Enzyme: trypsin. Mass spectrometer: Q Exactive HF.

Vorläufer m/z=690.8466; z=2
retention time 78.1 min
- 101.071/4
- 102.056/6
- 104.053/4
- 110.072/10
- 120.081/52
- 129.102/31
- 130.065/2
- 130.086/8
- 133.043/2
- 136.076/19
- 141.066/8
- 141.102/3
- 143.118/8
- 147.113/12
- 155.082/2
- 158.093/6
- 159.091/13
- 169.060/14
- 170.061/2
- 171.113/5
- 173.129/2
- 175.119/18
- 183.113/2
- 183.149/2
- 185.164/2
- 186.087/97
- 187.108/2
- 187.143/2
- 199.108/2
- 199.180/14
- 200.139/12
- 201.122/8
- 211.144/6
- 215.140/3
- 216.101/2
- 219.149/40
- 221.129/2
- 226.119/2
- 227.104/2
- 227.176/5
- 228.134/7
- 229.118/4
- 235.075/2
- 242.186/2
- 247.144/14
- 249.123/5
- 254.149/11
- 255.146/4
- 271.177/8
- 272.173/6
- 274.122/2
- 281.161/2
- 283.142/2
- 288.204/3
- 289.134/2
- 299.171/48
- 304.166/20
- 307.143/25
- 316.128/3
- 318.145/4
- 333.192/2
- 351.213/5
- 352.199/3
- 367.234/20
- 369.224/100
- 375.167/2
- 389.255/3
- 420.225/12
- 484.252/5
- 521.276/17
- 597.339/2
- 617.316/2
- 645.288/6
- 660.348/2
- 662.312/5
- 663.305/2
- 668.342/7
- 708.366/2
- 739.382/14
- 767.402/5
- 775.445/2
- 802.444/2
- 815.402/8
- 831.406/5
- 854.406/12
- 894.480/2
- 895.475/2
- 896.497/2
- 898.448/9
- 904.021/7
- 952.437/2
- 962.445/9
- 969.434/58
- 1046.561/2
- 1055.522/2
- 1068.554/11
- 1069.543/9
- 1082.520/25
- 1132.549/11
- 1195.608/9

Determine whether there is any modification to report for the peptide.
The answer is yes: carbamidomethylation on C11.

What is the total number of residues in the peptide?
12 residues long.

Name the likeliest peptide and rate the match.
1. ANLIDDAFTLC[+57.0215]K (confidence 0.99)

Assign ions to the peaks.
immonium F 120.081; y1-H2O 129.102; y1-NH3 130.086; immonium C(cam) 133.043; y1 147.113; a2 158.093; b2-NH3 169.060; b2 186.087; TL-CO internal 187.143; LI-CO internal 199.180; NL-CO internal 200.139; ID-CO internal 201.122; TL internal 215.140; FT-CO internal 221.129; LI internal 227.176; NL internal 228.134; ID internal 229.118; FT internal 249.123; a3 271.177; LC[+57.0215] internal 274.122; b3-H2O 281.161; y2-H2O 289.134; b3 299.171; y2 307.143; TLC[+57.0215] internal 375.167; y3 420.225; y4 521.276; y5 668.342; y6 739.382; y7 854.406; y8 969.434; y9 1082.520; y10 1195.608
Likely also present: FVGLM[+15.9949]SMIDPPR [z=2] - y1 175.119; b2 247.144; y2 272.173; b3 304.166; y3 369.224; y4 484.252; y5 597.339; y7 815.402; y8 962.445; y10 1132.549